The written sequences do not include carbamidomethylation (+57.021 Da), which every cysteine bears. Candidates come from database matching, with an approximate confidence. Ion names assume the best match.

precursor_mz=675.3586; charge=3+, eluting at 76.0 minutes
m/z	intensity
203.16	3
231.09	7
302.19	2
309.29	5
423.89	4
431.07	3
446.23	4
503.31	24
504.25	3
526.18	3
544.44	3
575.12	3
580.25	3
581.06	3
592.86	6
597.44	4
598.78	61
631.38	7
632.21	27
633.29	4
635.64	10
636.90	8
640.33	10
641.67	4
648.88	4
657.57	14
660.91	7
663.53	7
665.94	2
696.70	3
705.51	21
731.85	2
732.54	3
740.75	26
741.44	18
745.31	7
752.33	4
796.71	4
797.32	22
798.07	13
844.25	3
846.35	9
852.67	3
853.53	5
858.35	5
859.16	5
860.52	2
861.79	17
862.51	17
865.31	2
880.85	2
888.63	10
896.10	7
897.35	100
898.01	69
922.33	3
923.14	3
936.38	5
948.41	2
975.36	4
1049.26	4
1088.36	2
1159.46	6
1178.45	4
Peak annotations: y3 +HQR[Label:13C(6)] at 446.23, y4 +G at 503.31, y5 +E at 632.21, y6 +L at 745.31, y7 +T at 846.35, y8 +E at 975.36, y10 +AL at 1159.46, y10++ at 580.25, y11++ +I at 636.90, y12++ +H at 705.51, y13++ +A at 740.75, y14++ +I at 797.32, y15++ +E at 861.79, y16++ +A at 897.35, y16+++ at 598.78, b2 +TE at 231.09, b3 +A at 302.19, b4 +E at 431.07, b8 at 865.31, b9 +A at 936.38, b11 +LE at 1178.45, b12++ +T at 640.33, b16++ at 858.35, b17++ +Q at 922.33, y16-H2O++ at 888.63, b5-H2O at 526.18, y4 isotope at 504.25, y5 isotope at 633.29
Possible peptides:
  TEAEIAHIALETLEGHQR[Label:13C(6)] (0.99)
Error: +5.4 ppm | Matched intensity: 61% | Residues whose order the peaks leave open: T1-E2

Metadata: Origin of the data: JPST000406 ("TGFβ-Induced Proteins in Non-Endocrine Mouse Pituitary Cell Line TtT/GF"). This sample is of Mus musculus origin. Digestion protease: trypsin. The instrument in this experiment was LTQ Orbitrap. Fragment masses are of low resolution, good to about 0.5 m/z.